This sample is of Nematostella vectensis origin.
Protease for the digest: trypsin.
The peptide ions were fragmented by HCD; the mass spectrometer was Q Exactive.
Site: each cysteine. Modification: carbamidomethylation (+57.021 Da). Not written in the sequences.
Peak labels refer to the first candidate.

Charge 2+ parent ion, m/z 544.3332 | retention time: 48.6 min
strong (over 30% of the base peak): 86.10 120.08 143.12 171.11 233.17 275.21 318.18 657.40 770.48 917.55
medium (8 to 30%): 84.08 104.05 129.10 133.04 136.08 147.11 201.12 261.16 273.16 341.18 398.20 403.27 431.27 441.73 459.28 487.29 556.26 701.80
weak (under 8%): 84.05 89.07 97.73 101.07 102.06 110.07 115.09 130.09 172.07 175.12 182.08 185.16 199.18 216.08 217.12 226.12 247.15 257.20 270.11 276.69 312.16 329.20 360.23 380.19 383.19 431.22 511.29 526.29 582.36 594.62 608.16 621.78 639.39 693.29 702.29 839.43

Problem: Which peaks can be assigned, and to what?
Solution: 147.11 [y1], 275.21 [y2], 487.29 [y4], 657.40 [y6], 329.20 [y6++], 770.48 [y7], 917.55 [y8], 459.28 [y8++], 171.11 [b2], 318.18 [b3], 431.27 [b4], 129.10 [y1-H2O], 130.09 [y1-NH3], 257.20 [y2-H2O], 639.39 [y6-H2O], 143.12 [a2], 403.27 [a4], 233.17 [int(FI-CO)], 247.15 [int(VF)], 261.16 [int(FI)], 270.11 [int(GPD)], 341.18 [int(PDK)], 360.23 [int(VFI)], 383.19 [int(IGPD)], 398.20 [int(GPDK)], 84.08 [Imm-K-NH3], 86.10 [Imm-L/I], 120.08 [Imm-F]

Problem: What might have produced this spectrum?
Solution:
* AVFIIGPDKK, probability 99%

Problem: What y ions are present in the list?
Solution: y1, y2, y4, y6, y7 and y8.